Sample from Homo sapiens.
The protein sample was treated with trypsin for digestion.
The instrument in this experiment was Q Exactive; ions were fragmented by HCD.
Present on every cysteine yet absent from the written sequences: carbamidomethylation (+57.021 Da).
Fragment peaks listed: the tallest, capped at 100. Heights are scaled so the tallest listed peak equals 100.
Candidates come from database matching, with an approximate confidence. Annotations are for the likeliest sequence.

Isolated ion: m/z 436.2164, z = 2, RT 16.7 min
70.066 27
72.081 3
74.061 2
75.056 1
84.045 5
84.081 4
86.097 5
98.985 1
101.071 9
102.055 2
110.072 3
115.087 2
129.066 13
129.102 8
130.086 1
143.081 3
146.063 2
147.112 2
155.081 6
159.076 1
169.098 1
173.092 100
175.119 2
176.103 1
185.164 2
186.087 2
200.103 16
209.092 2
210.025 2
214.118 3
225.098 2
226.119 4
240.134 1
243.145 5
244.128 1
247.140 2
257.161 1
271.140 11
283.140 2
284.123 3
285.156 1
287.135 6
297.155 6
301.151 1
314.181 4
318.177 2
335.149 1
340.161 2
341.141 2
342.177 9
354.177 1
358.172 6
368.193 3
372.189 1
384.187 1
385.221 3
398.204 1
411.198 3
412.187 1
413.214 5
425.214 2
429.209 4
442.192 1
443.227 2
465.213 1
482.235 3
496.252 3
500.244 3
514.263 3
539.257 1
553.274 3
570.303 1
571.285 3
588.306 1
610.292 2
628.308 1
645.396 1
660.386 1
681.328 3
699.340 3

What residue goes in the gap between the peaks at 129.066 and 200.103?
Delta = 71.037; match: alanine (A) (residue mass 71.037).

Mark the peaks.
70.066 = immonium P, 74.061 = immonium T, 84.045 = immonium Q-NH3, 101.071 = a2, 115.087 = int(AA-CO), 129.066 = b2, 143.081 = int(AA), 155.081 = y2-H2O, 159.076 = int(TG), 173.092 = y2, 186.087 = int(GQ), 200.103 = b3, 214.118 = int(AAA), 226.119 = int(QP), 243.145 = a4, 244.128 = int(AAT), 271.140 = b4, 283.140 = y3-H2O, 284.123 = y3-NH3, 285.156 = int(AAAA), 287.135 = int(TGQ), 301.151 = y3, 314.181 = a5, 340.161 = y4-H2O, 342.177 = b5, 358.172 = y4, 384.187 = int(TGQP), 385.221 = a6, 413.214 = b6, 442.192 = y5-NH3, 496.252 = b7-H2O, 514.263 = b7, 553.274 = b8-H2O, 571.285 = b8, 681.328 = b9-H2O, 699.340 = b9

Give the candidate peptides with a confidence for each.
GAAAAATGQPG
Conf.: 99%

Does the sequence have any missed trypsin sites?
Missed cleavages: none.

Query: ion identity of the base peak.
The ion observed at m/z 173.092 is y2. It represents the last 2 residues (PG), charge 1+.

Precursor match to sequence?
Referenced to the computed m/z of 436.2170, the error is -1.5 ppm.

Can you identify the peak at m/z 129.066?
At m/z 129.066: b2, corresponding to the first 2 residues (GA), charge 1+.